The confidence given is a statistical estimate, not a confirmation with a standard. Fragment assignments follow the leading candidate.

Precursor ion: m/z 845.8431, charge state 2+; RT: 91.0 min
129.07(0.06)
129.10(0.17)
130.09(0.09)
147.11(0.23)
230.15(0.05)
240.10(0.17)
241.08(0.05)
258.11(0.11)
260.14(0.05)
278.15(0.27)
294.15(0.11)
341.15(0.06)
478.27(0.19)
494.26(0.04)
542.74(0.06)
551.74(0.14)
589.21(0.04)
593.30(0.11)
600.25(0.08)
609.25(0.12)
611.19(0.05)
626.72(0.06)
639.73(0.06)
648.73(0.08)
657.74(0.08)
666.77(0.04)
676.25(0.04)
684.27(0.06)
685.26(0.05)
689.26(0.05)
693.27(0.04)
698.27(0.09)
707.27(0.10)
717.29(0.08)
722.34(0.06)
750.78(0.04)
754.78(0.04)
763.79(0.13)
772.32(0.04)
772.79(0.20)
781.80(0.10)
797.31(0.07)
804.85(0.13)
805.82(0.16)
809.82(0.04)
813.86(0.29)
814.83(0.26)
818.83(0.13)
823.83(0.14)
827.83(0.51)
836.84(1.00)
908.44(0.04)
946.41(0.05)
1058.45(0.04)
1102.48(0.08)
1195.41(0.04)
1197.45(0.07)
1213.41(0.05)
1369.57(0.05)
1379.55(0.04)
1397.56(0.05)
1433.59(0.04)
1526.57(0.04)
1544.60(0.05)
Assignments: nothing assigned
Assignment: unidentified

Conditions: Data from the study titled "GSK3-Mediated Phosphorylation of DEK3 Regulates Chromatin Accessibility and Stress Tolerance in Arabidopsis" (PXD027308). Sampled organism(s): Arabidopsis thaliana. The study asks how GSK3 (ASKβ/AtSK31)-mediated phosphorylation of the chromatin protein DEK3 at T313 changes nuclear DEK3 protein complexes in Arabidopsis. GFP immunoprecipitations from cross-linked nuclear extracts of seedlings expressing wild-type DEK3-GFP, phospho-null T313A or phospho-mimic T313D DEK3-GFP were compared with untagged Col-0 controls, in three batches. Conditions of this sample: material: seedling nuclei; time: 10 days old; genotype: DEK3-GFP wild type; treatment: GFP immunoprecipitation; extract: anti-GFP pull-down of cross-linked nuclear extract. Proteolytic enzyme: trypsin. Measured on Q Exactive (HCD).